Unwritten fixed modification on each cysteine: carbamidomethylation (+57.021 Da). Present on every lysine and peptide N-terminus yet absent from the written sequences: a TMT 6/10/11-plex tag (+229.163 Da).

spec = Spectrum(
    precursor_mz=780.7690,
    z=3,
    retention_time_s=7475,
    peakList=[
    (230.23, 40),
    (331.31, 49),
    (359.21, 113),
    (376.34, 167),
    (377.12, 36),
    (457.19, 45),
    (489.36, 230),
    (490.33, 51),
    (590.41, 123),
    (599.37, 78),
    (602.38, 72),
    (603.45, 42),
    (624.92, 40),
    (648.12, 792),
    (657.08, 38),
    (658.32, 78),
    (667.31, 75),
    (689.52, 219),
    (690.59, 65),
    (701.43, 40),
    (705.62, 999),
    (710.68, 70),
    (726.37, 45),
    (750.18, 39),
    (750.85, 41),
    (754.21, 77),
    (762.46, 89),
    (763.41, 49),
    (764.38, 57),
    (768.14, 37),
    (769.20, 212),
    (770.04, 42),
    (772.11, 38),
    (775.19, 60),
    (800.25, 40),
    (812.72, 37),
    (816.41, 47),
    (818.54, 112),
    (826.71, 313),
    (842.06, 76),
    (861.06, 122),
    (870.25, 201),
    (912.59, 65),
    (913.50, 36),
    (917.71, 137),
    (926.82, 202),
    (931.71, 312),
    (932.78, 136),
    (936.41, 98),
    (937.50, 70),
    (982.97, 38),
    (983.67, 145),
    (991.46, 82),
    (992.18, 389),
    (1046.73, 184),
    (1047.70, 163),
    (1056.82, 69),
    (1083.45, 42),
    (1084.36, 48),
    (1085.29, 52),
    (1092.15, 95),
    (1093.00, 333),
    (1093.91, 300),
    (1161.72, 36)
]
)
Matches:
  EPMRPLPEDDLESLLK: 0.99
Modified residues: only the fixed ones
Molecular formula: C98[13C]8H176N22[15N]2O32S
Precursor mass error: +1.7 ppm
Explained intensity: 58%
Backbone bonds with an ion: 9 of 15
Neutral mass: 2339.285 Da
Order not shown by the fragments: P2-E8
Annotated peaks: {"a1": 331.31, "b1": 359.21, "y1": 376.34, "y2": 489.36, "y2 13C": 490.33, "b8^2+": 590.41, "y3": 602.38, "b9^2+": 648.12, "y4": 689.52, "y4 13C": 690.59, "b10^2+": 705.62, "b4-NH3": 726.37, "y5": 818.54, "b12^2+": 826.71, "b13-H2O^2+": 861.06, "b13^2+": 870.25, "b14-H2O^2+": 917.71, "b14^2+": 926.82, "y6": 931.71, "y6 13C": 932.78, "y15^2+": 991.46, "y7": 1046.73, "y8": 1161.72}

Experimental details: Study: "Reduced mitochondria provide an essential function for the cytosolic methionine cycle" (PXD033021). In terms of species, the sample is from Paratrimastix pyriformis. Experimental condition: material: cells; tmt channels: differential centrifugation subcellular fractions (LOPIT). Proteolysis: trypsin. Setup: Orbitrap Fusion, CID. Expect fragment mass errors of up to 0.5 m/z.